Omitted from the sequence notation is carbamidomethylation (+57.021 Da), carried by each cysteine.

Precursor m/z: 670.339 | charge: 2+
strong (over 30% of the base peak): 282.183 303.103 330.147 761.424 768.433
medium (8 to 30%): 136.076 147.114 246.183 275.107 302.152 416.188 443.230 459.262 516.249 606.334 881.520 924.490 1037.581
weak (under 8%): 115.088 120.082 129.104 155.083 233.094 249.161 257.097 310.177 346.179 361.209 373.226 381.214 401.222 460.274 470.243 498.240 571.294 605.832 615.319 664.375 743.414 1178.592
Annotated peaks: {"a(1)": 115.088, "Imm-F": 120.082, "y(1)-H2O": 129.104, "Imm-Y": 136.076, "y(1)": 147.114, "y(2)": 246.183, "internal-PGF": 302.152, "y(3)": 361.209, "y(7)^2": 381.214, "internal-PGFV": 401.222, "y(4)": 460.274, "internal-PGFVD": 516.249, "internal-PGFVDV": 615.319, "y(6)": 664.375, "y(7)-H2O": 743.414, "y(7)": 761.424, "y(8)": 924.490, "y(9)": 1037.581}
ID: [+43.0058]-VCLYPGFVDVK
Conf.: 0.90
Molecular formula: C62H94N14O17S; Explained intensity: 44%; Bonds covered: 8 of 10; Species: Homo sapiens; Observed mass: 1338.663 Da; Order not shown by the fragments: V1-C2, G6-F7

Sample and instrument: Sample from Homo sapiens. The proteins were cleaved with trypsin. Dissociation method: HCD.